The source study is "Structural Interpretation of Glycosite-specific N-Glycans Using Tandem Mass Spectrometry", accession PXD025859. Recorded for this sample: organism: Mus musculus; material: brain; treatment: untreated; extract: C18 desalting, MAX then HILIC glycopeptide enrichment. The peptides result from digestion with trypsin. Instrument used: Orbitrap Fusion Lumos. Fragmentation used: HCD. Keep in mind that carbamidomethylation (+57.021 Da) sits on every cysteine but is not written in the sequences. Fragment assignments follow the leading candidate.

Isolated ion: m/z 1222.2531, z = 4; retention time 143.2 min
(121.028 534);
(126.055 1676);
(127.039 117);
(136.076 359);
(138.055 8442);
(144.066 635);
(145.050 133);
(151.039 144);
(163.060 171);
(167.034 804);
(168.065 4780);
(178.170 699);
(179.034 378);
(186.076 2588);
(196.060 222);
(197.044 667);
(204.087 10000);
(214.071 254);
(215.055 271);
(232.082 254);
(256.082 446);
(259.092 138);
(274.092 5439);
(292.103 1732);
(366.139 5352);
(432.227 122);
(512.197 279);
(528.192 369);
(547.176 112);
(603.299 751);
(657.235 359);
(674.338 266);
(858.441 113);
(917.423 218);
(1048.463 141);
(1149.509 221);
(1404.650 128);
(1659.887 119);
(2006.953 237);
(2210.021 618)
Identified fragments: [(204.087, "HexNAc oxonium"), (138.055, "HexNAc fragment oxonium"), (274.092, "NeuAc-H2O oxonium"), (366.139, "HexHexNAc oxonium"), (168.065, "HexNAc-2H2O oxonium"), (186.076, "HexNAc-H2O oxonium"), (292.103, "NeuAc oxonium"), (603.299, "y5+"), (144.066, "HexNAc fragment oxonium"), (2210.021, "Y1+"), (528.192, "Hex2HexNAc oxonium"), (657.235, "HexHexNAcNeuAc oxonium"), (512.197, "HexHexNAcFuc oxonium"), (674.338, "y6+"), (2006.953, "Y0+"), (1149.509, "y10+"), (917.423, "y8+"), (1048.463, "y9+"), (259.092, "internal EE"), (1404.650, "b13+"), (858.441, "b8+")]
Leading candidate: AVISMLN[+2878.0154]ETMNEAPEETK as its M+1 isotope
Match confidence: strong, 90%
Alternatives: none close
Elemental formula: C193H318N28O112S2
Calculated mass: 4883.9490 Da
Cleavages seen: 5 of 17